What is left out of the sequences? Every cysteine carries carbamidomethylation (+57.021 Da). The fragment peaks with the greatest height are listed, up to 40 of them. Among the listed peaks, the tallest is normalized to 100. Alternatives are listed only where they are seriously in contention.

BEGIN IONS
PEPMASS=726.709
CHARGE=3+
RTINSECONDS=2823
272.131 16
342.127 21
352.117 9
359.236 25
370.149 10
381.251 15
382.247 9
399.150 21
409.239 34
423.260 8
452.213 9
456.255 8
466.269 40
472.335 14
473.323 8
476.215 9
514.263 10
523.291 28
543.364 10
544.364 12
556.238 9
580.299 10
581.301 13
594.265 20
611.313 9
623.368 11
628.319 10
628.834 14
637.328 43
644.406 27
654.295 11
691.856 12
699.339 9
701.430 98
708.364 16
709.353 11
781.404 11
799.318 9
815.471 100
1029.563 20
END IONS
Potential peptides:
1) [Gln->pyro-Glu]-QLALGGGGAASGPEDVNGTALIAR - 0.99
Molecular formula: C92H152N28O33; Calculated mass: 2177.1077 Da; Matched intensity: 68%; Protein: Alanine--tRNA ligase (alaS, Q9A5C1); Neutral mass: 2177.105 Da
Explained peaks:
359.236	y3
543.364	y5
644.406	y6
701.430	y7
815.471	y8
1029.563	y10
628.319	y21+++
409.239	b4
466.269	b5
523.291	b6
580.299	b7
637.328	b8
708.364	b9
691.856	y14-NH3++
381.251	a4
342.127	int. PED
399.150	int. GPED

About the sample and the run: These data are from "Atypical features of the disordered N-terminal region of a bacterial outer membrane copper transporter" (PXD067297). organism=Caulobacter vibrioides NA1000. Cleavage enzyme: trypsin. Which instrument? timsTOF Pro.